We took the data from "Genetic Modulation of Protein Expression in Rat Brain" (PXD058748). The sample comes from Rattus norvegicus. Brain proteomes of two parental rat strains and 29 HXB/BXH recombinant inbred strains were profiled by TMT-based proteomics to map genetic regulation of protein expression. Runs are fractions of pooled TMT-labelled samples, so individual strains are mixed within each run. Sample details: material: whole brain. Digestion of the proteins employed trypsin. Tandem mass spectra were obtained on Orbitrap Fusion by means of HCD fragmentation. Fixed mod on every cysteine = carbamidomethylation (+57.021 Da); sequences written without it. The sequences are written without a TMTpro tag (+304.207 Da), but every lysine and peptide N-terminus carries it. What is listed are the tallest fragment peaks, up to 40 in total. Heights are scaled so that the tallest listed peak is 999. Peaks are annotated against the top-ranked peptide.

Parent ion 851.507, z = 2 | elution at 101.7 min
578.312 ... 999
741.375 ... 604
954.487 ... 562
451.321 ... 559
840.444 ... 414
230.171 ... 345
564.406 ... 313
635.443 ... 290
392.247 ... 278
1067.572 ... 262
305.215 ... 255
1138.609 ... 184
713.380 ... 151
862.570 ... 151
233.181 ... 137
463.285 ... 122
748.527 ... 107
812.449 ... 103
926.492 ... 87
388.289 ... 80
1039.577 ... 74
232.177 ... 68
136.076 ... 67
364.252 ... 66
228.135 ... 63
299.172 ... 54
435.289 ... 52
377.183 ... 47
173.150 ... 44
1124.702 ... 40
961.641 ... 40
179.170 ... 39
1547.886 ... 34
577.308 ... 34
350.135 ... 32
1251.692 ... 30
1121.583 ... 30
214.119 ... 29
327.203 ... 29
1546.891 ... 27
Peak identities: imm(Y) at 136.076; int. VN at 214.119; int. NL at 228.135; int. NLA at 299.172; intact tag at 305.215; int. VNL at 327.203; int. ADY at 350.135; a1 at 364.252; int. YVN at 377.183; b1 at 392.247; a2 at 435.289; y1 at 451.321; b2 at 463.285; y2 at 564.406; b3 at 578.312; y3 at 635.443; a4 at 713.380; b4 at 741.375; y4 at 748.527; a5 at 812.449; b5 at 840.444; y5 at 862.570; a6 at 926.492; b6 at 954.487; y6 at 961.641; a7 at 1039.577; b7 at 1067.572; b8-NH3 at 1121.583; y7 at 1124.702; b8 at 1138.609; b9 at 1251.692
Candidate: SADYVNLALK
Match probability: 99%
Mods: only the fixed ones; Elemental formula: C65[13C]14H130N14[15N]4O22; Calculated mass: 1700.9958 Da; Intensity explained: 88%; Bond coverage: 9 of 9